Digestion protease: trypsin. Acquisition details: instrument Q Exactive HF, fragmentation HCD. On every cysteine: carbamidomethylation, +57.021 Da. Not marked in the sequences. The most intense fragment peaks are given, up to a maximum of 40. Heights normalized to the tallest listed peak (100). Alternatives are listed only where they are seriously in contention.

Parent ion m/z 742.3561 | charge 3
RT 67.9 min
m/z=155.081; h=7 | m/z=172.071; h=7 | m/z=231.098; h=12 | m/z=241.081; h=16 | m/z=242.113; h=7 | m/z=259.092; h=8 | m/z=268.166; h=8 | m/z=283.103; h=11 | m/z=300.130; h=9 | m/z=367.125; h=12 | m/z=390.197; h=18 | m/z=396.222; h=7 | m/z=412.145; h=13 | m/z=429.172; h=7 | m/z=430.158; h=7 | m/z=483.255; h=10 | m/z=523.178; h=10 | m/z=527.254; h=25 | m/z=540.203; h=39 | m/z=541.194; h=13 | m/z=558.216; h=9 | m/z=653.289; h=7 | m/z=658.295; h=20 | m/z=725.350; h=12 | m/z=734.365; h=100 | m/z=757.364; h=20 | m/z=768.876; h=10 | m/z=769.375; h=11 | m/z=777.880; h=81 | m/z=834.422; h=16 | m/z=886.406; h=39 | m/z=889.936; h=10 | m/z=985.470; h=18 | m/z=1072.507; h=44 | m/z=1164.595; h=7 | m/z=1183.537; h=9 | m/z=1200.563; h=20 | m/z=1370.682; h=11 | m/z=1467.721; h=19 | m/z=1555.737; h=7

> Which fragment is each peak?
* 390.20 = y4
* 527.25 = y5
* 658.30 = y6
* 757.36 = y7
* 886.41 = y8
* 985.47 = y9
* 1072.51 = y10
* 1200.56 = y11
* 1467.72 = y14
* 734.37 = y14^2
* 777.88 = y15^2
* 834.42 = y16^2
* 259.09 = b2
* 430.16 = b4
* 558.22 = b5
* 1183.54 = y11-NH3
* 768.88 = y15-H2O^2
* 889.94 = y17-NH3^2
* 241.08 = b2-H2O
* 412.15 = b4-H2O
* 540.20 = b5-H2O
* 653.29 = b6-H2O
* 231.10 = a2
* 155.08 = internal PG
* 172.07 = internal GN
* 242.11 = internal SPG
* 268.17 = internal PGL
* 300.13 = internal GNQ
* 396.22 = internal PGLQ
* 429.17 = internal EGNQ
* 483.26 = internal PGLQS
* 769.38 = y15-H2O^2+i

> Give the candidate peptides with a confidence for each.
#1 EEGNQISPGLQSVEVMHGGEK, confident